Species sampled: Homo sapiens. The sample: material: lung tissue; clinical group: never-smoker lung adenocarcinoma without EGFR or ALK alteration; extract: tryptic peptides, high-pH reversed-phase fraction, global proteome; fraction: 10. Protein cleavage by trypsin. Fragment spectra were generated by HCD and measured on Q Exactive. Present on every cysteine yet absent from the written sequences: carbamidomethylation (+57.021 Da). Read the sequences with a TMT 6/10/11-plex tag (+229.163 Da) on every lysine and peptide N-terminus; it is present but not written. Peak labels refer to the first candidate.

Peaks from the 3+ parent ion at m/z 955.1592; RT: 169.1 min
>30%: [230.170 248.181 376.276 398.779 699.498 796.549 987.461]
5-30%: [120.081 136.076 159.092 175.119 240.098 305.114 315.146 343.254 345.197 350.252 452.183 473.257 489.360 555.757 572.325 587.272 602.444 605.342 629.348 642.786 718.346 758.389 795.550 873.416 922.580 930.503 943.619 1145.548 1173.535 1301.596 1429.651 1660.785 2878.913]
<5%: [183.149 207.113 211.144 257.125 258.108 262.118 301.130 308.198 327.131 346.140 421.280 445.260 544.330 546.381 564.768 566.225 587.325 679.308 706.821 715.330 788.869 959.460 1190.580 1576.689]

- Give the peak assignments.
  {"376.276": "y1", "489.360": "y2", "602.444": "y3", "699.498": "y4", "350.252": "y4++", "796.549": "y5", "398.779": "y5++", "943.619": "y6", "345.197": "b1", "473.257": "b2", "572.325": "b3", "629.348": "b4", "758.389": "b5", "873.416": "b6", "987.461": "b7", "1173.535": "b8", "1301.596": "b9", "1429.651": "b10", "930.503": "y13-NH3++", "445.260": "a2", "544.330": "a3", "959.460": "a7", "1145.548": "a8", "183.149": "int. PL-CO", "211.144": "int. PL", "240.098": "int. EQ-H2O", "257.125": "int. QQ", "258.108": "int. EQ", "301.130": "int. NW", "308.198": "int. PPL", "315.146": "int. WQ", "421.280": "int. PPLL", "120.081": "Imm-F", "159.092": "Imm-W", "230.170": "cleaved tag"}

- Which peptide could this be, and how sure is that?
  DQVGEDNWQQFSEQFPPLLK (very high, 99%)

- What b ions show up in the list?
  b1, b2, b3, b4, b5, b6, b7, b8, b9 and b10.

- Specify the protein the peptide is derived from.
  Transportin-2 (TNPO2, O14787), residues 869 to 888.

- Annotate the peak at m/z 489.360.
  The signal at m/z 489.360 corresponds to y2, namely the last 2 residues (LK), charge 1+.

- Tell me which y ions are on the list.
  y1, y2, y3, y4, y5 and y6.